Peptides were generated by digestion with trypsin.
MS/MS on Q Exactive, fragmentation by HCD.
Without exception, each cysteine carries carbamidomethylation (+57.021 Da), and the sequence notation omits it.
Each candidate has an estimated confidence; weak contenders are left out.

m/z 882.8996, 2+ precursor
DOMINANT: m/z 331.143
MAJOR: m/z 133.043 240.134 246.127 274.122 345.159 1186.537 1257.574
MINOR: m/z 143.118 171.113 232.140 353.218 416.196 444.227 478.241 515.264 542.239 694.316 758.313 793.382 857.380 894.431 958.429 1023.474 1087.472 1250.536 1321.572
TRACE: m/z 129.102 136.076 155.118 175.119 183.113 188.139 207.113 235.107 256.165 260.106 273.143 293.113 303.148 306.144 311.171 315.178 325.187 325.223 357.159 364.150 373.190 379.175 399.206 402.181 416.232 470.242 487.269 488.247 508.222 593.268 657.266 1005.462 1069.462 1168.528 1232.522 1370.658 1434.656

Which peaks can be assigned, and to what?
{"immonium C(cam)": 133.043, "immonium Y": 136.076, "a(2)": 143.118, "b(2)": 171.113, "y(1)": 175.119, "y(2)": 232.140, "a(3)": 303.148, "y(3)-CH4SO": 315.178, "b(3)": 331.143, "int(CIA)": 345.159, "int(AYE)": 364.150, "int(VCI)": 373.190, "y(3)": 379.175, "a(4)": 416.232, "b(4)": 444.227, "y(4)-CH4SO": 478.241, "a(5)": 487.269, "int(CIAY)": 508.222, "b(5)": 515.264, "y(4)": 542.239, "y(5)-CH4SO": 593.268, "y(5)": 657.266, "y(6)-CH4SO": 694.316, "y(6)": 758.313, "y(7)-CH4SO": 793.382, "y(7)": 857.380, "y(8)-CH4SO": 894.431, "y(8)": 958.429, "y(9)-CH4SO": 1023.474, "y(9)-H2O": 1069.462, "y(9)": 1087.472, "y(10)-CH4SO": 1186.537, "y(10)-H2O": 1232.522, "y(10)": 1250.536, "y(11)-CH4SO": 1257.574, "y(11)": 1321.572, "y(12)-CH4SO": 1370.658, "y(12)": 1434.656}

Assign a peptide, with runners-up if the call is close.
{"AVCIAYETVTDYM(+15.99)GR": "almost certain"}